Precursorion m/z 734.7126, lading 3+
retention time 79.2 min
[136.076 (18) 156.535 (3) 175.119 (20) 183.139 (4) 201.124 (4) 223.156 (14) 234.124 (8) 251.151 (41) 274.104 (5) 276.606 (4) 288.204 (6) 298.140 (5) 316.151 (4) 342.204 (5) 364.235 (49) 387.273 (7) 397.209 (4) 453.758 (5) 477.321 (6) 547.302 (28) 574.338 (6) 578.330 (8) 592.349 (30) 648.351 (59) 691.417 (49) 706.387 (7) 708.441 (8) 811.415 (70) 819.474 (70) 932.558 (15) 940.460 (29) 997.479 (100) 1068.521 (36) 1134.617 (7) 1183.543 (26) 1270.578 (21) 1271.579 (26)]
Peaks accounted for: immonium Y at 136.076, y1 at 175.119, int(LS) at 201.124, a2 at 223.156, b2 at 251.151, int(SDA) at 274.104, y2 at 288.204, int(LSD-H2O) at 298.140, int(LSD) at 316.151, int(IID) at 342.204, b3 at 364.235, y3 at 387.273, y6-H2O++ at 397.209, b4 at 477.321, y4 at 547.302, b5-H2O at 574.338, b5 at 592.349, y5 at 648.351, b6 at 691.417, y6 at 811.415, b7 at 819.474, b8 at 932.558, y7 at 940.460, y8 at 997.479, y9 at 1068.521, b10 at 1134.617, y10 at 1183.543, y11 at 1270.578, y11 isotope at 1271.579
Sequence: LHIIDVQLSDAGEYTC(cam)VLR
ID confidence: 0.99
Formula: C96H156N26O31S; Precursor mass error: +0.4 ppm; Bonds covered: 17 of 18; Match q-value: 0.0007; Protein's organism: Mus musculus

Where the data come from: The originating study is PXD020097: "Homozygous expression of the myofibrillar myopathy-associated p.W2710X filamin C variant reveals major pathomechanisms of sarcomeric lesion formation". Biological source: Mus musculus. Recorded for this sample: material: soleus muscle fiber sarcoplasm, laser-microdissected; extract: tryptic digest. The sample was digested using trypsin. The measurements were made on Q Exactive.